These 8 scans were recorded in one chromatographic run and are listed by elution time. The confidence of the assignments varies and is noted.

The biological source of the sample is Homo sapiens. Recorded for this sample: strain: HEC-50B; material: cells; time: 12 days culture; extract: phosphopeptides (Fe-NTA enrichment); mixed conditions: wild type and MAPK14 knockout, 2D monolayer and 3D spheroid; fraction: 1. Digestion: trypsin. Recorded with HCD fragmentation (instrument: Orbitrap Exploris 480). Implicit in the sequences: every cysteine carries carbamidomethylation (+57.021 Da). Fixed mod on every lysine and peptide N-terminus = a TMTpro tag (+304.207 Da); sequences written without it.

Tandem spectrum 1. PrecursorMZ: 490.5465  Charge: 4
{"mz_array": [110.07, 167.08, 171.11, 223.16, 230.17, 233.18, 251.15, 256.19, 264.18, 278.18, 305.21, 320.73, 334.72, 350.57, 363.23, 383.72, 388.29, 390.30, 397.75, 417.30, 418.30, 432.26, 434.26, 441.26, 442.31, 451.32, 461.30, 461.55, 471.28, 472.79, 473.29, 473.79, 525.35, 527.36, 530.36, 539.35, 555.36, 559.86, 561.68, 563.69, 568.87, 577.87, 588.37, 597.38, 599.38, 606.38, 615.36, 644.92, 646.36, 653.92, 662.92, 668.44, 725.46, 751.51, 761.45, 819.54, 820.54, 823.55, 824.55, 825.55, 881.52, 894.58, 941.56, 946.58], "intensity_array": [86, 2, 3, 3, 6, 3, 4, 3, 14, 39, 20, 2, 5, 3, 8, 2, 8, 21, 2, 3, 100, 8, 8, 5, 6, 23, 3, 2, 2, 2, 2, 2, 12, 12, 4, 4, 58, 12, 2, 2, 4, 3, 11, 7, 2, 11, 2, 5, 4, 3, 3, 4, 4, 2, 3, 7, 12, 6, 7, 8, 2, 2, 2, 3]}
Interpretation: IHLGSS[+79.9663]PKK, probability 0.85; else IHLGS[+79.9663]SPKK, probability 0.15
Modified residues: phosphorylation on S6 | Formula: C67[13C]21H151N16[15N]6O24P | Calculated mass: 1958.1536 Da | Bonds covered: 6 of 8
Peak labels for the first candidate:
ion	m/z
b1	418.30
imm H	110.07
b2	555.36
b2++	278.18
y1	451.32
a1	390.30
intact tag	305.21
a2	527.36
y4-H3PO4++	525.35
b4++	363.23
y6-H3PO4++	597.38
y2++	442.31
b3++	334.72
b6-H3PO4++	441.26
b3	668.44
b4	725.46
internal HL	251.15
y6++	646.36
y5-H3PO4++	568.87
internal PK	530.36
internal HL-CO	223.16
internal LG	171.11
y7-H3PO4++	653.92
b6-H3PO4	881.52
b5-H2O++	397.75

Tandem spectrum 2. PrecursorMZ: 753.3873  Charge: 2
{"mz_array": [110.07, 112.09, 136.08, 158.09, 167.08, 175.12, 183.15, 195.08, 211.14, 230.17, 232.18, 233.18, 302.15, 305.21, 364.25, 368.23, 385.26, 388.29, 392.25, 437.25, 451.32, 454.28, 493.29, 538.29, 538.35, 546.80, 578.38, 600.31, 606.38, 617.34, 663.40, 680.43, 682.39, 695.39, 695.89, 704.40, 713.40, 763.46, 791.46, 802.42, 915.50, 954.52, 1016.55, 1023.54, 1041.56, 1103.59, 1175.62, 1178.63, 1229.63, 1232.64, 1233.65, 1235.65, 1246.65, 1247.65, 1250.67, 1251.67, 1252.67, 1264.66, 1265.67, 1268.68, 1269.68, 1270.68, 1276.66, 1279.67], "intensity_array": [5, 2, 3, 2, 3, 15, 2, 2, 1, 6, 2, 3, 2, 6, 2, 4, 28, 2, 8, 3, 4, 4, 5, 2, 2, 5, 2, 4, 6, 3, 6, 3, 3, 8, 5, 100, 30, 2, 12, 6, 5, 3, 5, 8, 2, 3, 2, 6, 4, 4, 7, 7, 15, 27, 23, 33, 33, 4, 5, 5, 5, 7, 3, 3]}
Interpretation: STLGQYS[+79.9663]PLR, probability 0.99
Modified residues: phosphorylation on S7 | Formula: C57[13C]7H106N15[15N]2O22P | Calculated mass: 1504.7611 Da | Bonds covered: 8 of 9
Peak labels:
ion	m/z
parent-H3PO4++	704.40
y3	385.26
y1	175.12
b5	791.46
b7-H3PO4	1023.54
b1	392.25
b3	606.38
y7-H3PO4	802.42
b4	663.40
intact tag	305.21
b2	493.29
y8-H3PO4	915.50
y9-H3PO4	1016.55
y3-NH3	368.23
y4-H3PO4	454.28
b6	954.52
y5-H3PO4	617.34
imm Y	136.08
a3	578.38
y1-NH3	158.09
a5	763.46
internal PL-CO	183.15
imm R-NH3	112.09
a1	364.25
internal PL	211.14

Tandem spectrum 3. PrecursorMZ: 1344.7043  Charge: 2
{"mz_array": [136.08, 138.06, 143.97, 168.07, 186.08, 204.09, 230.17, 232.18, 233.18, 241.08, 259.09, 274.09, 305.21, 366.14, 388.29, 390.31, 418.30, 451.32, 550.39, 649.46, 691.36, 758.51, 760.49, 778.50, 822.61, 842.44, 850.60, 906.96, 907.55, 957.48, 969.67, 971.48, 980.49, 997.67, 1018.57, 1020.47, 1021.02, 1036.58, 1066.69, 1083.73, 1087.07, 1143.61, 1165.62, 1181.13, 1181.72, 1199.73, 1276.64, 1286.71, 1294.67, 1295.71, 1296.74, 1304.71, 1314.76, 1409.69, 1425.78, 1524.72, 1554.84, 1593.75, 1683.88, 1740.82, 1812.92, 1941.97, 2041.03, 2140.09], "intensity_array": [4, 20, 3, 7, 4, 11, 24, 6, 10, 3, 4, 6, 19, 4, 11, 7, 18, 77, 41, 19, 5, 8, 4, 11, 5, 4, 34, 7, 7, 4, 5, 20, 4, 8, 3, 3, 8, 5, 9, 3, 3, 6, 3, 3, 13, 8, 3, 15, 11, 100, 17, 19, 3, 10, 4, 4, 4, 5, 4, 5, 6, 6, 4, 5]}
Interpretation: LKFS[+79.9663]DDEEEEEVVK, probability 0.90
Modified residues: phosphorylation on S4 | Formula: C97[13C]21H190N19[15N]6O42P | Calculated mass: 2687.3764 Da | Bonds covered: 13 of 13
Peak labels:
ion	m/z
parent-H3PO4++	1295.71
y1	451.32
y2	550.39
b2	850.60
b11-H3PO4++	971.48
intact tag	305.21
y3	649.46
b1	418.30
b6-H3PO4	1296.74
b5-H3PO4	1181.72
y4	778.50
y8	1294.67
y9	1409.69
b4-H3PO4	1066.69
b3	997.67
b12-H3PO4++	1021.02
y5	907.55
b10-H3PO4++	906.96
a1	390.31
b11-H3PO4	1941.97
b10-H3PO4	1812.92
a2	822.61
y11-H3PO4	1593.75
y12-H3PO4	1740.82
y6	1036.58
a3	969.67
b13-H3PO4	2140.09
b8-H3PO4	1554.84
y10	1524.72
b12-H3PO4	2041.03
b9-H3PO4++	842.44
y4-H2O	760.49
b9-H3PO4	1683.88
internal EE	259.09
b7-H3PO4	1425.78
internal EE-H2O	241.08
y13-H3PO4++	1087.07
y8-H2O	1276.64
y6-H2O	1018.57
b11++	1020.47
y7	1165.62

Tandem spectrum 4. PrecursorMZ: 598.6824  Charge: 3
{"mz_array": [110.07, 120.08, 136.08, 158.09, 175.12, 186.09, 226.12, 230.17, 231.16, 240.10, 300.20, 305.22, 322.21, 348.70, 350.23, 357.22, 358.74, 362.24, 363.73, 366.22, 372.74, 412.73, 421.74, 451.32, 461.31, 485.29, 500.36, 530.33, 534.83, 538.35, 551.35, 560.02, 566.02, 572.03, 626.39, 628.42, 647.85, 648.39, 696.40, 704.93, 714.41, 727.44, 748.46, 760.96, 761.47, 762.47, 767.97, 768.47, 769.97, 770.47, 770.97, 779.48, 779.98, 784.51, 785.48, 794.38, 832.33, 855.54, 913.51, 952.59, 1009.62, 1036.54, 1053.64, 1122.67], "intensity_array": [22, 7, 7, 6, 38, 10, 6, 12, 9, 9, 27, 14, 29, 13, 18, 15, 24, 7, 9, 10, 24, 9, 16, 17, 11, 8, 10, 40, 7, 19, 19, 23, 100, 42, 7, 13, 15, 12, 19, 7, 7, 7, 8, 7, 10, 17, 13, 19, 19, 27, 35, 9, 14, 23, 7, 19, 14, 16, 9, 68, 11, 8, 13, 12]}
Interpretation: RLS[+79.9663]TPAGVQVILR, probability 0.95
Modified residues: phosphorylation on S3 | Formula: C70[13C]7H138N21[15N]2O23P | Calculated mass: 1793.0249 Da | Bonds covered: 8 of 12
Peak labels:
ion	m/z
parent-H3PO4+++	566.02
y9	952.59
y1	175.12
b3-H3PO4++	322.21
b4-H3PO4++	372.74
y7	784.51
y8	855.54
b9++	647.85
intact tag	305.22
y5	628.42
y10	1053.64
y11-H3PO4	1122.67
b10-H3PO4++	648.39
b12-H3PO4++	761.47
y4	500.36
b1++	231.16
b7-H3PO4++	485.29
b8-H3PO4++	534.83
b11-H3PO4++	704.93
y1-NH3	158.09
internal PAG	226.12

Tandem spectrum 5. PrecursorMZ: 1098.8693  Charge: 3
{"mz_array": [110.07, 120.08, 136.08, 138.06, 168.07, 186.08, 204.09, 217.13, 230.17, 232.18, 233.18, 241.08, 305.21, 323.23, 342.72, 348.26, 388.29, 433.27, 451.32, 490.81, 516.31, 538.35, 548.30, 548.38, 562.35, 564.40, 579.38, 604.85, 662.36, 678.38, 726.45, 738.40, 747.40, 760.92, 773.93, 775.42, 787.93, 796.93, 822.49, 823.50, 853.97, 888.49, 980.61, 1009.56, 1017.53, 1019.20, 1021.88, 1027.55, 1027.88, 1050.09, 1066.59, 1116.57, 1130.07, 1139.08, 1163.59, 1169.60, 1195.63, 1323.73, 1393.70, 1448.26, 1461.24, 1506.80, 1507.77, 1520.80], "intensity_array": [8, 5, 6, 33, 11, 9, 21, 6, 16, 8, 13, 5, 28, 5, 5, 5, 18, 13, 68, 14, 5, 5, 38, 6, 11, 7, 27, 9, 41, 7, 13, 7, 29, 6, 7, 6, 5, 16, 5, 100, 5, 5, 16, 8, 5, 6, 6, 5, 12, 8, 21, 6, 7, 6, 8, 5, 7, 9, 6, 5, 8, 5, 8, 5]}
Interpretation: QDKPMDTS[+79.9663]VLS[+79.9663]EEGGEPFQK, probability 0.75; else QDKPMDT[+79.9663]SVLS[+79.9663]EEGGEPFQK, probability 0.25
Peak labels for the first candidate:
ion	m/z
y4	823.50
y1	451.32
b6++	662.36
b2	548.30
b8-H3PO4++	747.40
intact tag	305.21
y2	579.38
y7	1066.59
b3	980.61
b9-H3PO4++	796.93
b3++	490.81
y3	726.45
b1	433.27
y2-NH3	562.35
b6	1323.73
b5++	604.85
y6	1009.56
y8	1195.63
y10-H3PO4	1393.70
imm F	120.08

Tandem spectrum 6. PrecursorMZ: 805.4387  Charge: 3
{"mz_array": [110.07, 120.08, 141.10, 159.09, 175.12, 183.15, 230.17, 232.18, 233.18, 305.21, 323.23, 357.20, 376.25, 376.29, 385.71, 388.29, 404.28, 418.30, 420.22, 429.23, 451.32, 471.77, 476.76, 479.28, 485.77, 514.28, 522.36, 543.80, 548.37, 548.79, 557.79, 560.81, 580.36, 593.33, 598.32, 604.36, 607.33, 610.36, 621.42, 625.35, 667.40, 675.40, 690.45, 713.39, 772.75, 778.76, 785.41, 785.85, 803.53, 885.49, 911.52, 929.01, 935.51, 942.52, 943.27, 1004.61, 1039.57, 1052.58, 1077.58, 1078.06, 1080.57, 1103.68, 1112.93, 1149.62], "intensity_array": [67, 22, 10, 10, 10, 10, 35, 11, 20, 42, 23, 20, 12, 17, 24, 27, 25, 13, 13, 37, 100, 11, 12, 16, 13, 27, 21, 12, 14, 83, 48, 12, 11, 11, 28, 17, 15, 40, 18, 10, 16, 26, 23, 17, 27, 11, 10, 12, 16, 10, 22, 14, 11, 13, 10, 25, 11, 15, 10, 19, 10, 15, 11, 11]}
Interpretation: SSPHGSLGSVVNSLS[+79.9663]GLK, probability 0.98
Modified residues: phosphorylation on S15 | Formula: C89[13C]14H175N24[15N]4O35P | Calculated mass: 2413.2863 Da | Bonds covered: 10 of 17
Peak labels:
ion	m/z
y1	451.32
b9-H2O++	548.79
imm H	110.07
b9++	557.79
intact tag	305.21
b6++	429.23
b10-H2O++	598.32
b8++	514.28
y7-H3PO4	1004.61
b5++	385.71
y4-H3PO4	690.45
b4++	357.20
y3	621.42
b4	713.39
b2	479.28
y5-H3PO4	803.53
y8-H3PO4	1103.68
b10++	607.33
b7++	485.77
b6-H2O++	420.22
b7-H2O++	476.76

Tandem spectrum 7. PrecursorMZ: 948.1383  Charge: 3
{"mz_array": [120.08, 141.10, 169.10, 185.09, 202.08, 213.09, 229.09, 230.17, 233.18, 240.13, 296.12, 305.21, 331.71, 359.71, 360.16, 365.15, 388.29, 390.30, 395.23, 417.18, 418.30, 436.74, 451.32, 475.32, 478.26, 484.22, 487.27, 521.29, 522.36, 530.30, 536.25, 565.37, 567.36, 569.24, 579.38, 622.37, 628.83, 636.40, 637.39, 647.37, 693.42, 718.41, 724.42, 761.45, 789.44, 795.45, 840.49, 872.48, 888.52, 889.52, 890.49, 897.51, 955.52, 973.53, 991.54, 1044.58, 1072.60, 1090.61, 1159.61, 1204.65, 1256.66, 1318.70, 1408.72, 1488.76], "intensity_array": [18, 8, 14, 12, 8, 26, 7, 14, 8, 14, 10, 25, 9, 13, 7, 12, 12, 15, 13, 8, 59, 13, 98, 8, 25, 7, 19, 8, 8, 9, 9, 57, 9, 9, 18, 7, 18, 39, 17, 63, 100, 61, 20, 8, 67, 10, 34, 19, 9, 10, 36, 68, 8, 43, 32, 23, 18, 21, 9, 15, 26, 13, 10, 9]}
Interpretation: IGGDAATTVNNST[+79.9663]PDFGFGGQK, probability 0.70; else IGGDAATTVNNS[+79.9663]TPDFGFGGQK, probability 0.30
Peak labels for the first candidate:
ion	m/z
y4	693.42
y1	451.32
y6	897.51
b6	789.44
b4	647.37
b5	718.41
b1	418.30
b8-H2O	973.53
y3	636.40
b7	890.49
y5	840.49
b8	991.54
y9	1256.66
internal PD	213.09
intact tag	305.21
y7	1044.58
b9	1090.61
b7-H2O	872.48
imm F	120.08
y9++	628.83
b9-H2O	1072.60
y2	579.38
a1	390.30
b10	1204.65
b11	1318.70
internal PD-CO	185.09
y8	1159.61
b13-H3PO4	1488.76
b2	475.32
internal NS	202.08
a6	761.45
internal PDFG	417.18
internal NN	229.09
internal PDF	360.16

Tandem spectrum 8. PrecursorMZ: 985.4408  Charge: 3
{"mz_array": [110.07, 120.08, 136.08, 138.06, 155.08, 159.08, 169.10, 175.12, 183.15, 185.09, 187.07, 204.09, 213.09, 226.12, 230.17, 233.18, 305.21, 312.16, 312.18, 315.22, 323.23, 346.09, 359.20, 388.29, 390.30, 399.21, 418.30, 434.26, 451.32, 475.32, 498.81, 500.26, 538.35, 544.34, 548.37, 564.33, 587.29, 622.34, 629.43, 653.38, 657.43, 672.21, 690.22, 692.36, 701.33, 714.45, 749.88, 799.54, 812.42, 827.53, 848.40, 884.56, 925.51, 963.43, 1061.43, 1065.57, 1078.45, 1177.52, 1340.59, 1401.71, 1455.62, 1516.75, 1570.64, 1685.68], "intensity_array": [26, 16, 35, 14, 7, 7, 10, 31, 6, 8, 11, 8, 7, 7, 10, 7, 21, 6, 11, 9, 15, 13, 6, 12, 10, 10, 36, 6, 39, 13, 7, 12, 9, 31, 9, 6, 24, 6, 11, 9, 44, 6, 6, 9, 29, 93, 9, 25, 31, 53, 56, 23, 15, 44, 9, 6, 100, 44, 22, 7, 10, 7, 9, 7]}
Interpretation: IGS[+79.9663]LGLGTGEDDDYVDDFNSTSHR, probability 0.99
Modified residues: phosphorylation on S3 | Formula: C115[13C]7H186N31[15N]2O50P | Calculated mass: 2953.2939 Da | Bonds covered: 17 of 23
Peak labels:
ion	m/z
y9	1078.45
b5-H3PO4	714.45
y7	848.40
b6-H3PO4	827.53
b4-H3PO4	657.43
y10	1177.52
y8	963.43
b1	418.30
imm Y	136.08
y1	175.12
b5	812.42
b3-H3PO4	544.34
y6	701.33
imm H	110.07
y5	587.29
b7-H3PO4	884.56
y11	1340.59
intact tag	305.21
imm F	120.08
b6	925.51
b2	475.32
internal DDD	346.09
y4	500.26
internal GE	187.07
y2	312.18
y12	1455.62
a1	390.30
y3	399.21
y9-NH3	1061.43
y13	1570.64
b12-H3PO4	1401.71
internal GT	159.08
b13-H3PO4	1516.75
b8-H2O	1065.57